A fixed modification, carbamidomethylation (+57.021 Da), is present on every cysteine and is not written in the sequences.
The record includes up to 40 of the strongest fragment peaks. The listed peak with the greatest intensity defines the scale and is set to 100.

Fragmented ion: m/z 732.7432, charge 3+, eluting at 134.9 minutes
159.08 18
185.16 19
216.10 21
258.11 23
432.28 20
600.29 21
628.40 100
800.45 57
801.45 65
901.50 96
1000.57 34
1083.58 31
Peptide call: SAGADVVLIGEALVTGDPVATLK
Confidence: highly likely
Other contenders: -
PTMs: none | Formula: C97H166N24O33 | Calculated monoisotopic mass: 2195.2049 Da | Backbone bonds with an ion: 9 of 22 | Precursor neutral mass: 2195.208 Da
Assigned peaks: 432.28 [y4], 628.40 [y6], 800.45 [y8], 901.50 [y9], 1000.57 [y10], 159.08 [b2], 216.10 [b3], 600.29 [b7], 1083.58 [b12], 258.11 [int(GEA)]

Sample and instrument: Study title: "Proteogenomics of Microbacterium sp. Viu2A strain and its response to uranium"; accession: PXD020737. Biological source: Microbacterium sp. Experimental condition: strain: Viu2A. Proteins were cut into peptides with trypsin. Spectra from Q Exactive HF.